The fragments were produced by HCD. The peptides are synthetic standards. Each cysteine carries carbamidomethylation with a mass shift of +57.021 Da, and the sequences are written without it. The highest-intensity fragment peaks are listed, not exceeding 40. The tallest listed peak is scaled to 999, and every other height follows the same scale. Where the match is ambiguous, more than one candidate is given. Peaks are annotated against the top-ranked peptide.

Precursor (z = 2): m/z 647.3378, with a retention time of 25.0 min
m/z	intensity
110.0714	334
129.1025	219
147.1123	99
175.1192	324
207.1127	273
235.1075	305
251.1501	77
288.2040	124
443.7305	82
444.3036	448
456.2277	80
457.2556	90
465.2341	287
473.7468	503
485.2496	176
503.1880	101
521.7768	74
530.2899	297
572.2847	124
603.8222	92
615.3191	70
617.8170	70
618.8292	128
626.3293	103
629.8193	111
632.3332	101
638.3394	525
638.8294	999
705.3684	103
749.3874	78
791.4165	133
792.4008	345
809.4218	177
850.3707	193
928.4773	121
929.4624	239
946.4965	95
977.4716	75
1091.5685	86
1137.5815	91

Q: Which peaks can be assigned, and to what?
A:
- 110.07: imm H
- 175.12: y1
- 207.11: a2
- 235.11: b2
- 251.15: internal IH
- 288.20: y2
- 444.30: y3
- 457.26: a4
- 465.23: y7-NH3^2
- 473.75: y7^2
- 485.25: b4
- 503.19: internal HSYD
- 521.78: y8-NH3^2
- 530.29: y8^2
- 572.28: b5
- 603.82: y9^2
- 638.34: precursor-H2O^2
- 638.83: precursor-NH3^2
- 705.37: y5-NH3
- 791.42: y6-H2O
- 792.40: y6-NH3
- 809.42: y6
- 850.37: b7
- 928.48: y7-H2O
- 929.46: y7-NH3
- 946.50: y7

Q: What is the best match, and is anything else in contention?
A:
#1 SFIHSYDRIR: 99%

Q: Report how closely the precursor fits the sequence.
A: Since the calculated m/z is 647.3386, the error works out to -1.2 ppm.

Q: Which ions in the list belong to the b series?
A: b2, b4, b5 and b7.